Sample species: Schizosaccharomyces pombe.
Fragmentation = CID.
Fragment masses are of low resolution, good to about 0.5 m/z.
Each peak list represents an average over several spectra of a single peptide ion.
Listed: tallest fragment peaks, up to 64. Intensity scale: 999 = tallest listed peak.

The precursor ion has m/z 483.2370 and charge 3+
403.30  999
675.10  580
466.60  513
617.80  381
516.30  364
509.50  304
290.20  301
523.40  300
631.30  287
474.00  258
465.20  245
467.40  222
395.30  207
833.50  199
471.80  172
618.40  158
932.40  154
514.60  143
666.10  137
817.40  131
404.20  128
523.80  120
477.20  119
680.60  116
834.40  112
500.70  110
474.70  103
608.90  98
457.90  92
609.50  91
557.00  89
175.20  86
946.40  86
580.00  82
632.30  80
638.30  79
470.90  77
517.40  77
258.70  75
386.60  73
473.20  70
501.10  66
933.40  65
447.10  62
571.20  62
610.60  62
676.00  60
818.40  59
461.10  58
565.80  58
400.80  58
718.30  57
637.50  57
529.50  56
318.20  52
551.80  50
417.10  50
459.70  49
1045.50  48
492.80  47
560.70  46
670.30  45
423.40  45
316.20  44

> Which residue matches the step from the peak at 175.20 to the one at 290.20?
Observed difference: 115.00. Matching residue: aspartate (D). Residue mass: 115.03.

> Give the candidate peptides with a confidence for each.
VNDHFGFDLLDR (99%)

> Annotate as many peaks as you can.
175.20 → y(1)
258.70 → y(4)^2
290.20 → y(2)
316.20 → y(5)^2
403.30 → y(3)
404.20 → y(3) iso1
457.90 → b(8)-H2O^2
466.60 → b(8)^2
516.30 → y(4)
517.40 → y(4) iso1
523.40 → b(9)^2
580.00 → b(10)^2
608.90 → y(10)-H2O^2
617.80 → y(10)^2
631.30 → y(5)
632.30 → y(5) iso1
637.50 → b(11)^2
670.30 → b(6)
675.10 → y(11)^2
817.40 → b(7)
932.40 → b(8)
933.40 → b(8) iso1
1045.50 → b(9)

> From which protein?
Importin-alpha re-exporter (kap109, O13671), residues 735 to 746.

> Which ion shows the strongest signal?
m/z 403.30 is assigned as y(3), that is, the last 3 residues (LDR), charge 1+.

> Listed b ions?
b6, b7, b8, b9, b10 and b11.